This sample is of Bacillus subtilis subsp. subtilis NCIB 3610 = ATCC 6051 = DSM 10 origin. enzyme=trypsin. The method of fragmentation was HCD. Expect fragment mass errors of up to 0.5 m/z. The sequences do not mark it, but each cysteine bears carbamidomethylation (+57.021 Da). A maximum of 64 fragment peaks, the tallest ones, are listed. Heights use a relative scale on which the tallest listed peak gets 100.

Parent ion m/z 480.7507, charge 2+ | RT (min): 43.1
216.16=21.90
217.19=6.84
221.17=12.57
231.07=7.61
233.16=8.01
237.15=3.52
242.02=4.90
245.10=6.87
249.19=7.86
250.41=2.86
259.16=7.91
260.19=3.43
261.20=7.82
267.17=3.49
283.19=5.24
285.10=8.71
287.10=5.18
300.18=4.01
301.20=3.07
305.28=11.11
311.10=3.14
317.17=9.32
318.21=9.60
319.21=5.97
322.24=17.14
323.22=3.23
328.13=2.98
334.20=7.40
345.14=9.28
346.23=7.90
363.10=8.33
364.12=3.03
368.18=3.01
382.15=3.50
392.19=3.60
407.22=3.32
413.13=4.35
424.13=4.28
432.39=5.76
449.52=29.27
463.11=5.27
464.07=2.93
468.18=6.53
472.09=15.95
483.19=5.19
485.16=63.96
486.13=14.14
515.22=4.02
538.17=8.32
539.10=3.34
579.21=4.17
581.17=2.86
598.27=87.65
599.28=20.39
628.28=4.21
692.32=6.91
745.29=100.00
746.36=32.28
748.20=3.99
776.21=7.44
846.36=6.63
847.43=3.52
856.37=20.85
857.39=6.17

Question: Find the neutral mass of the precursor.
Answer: It comes to 959.487 Da, via (m/z − 1.00728) × 2.

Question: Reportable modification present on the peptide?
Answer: No, none to report.

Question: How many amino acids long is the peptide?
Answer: Length: 7 residues.

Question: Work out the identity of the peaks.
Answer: y2 at 322.24, y3 at 485.16, y4 at 598.27, y5 at 745.29, y6 at 846.36, b2 at 216.16, b3 at 363.10, y3-NH3 at 468.18, b3-H2O at 345.14, y3 iso1 at 486.13, y4 iso1 at 599.28, y5 iso1 at 746.36, y6 iso1 at 847.43

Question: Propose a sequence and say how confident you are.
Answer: NTFLYFR, 99%

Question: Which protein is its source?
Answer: SPbeta prophage-derived uncharacterized protein YopJ (yopJ, O31928), residues 3 to 9.

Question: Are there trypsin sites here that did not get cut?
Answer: None were missed.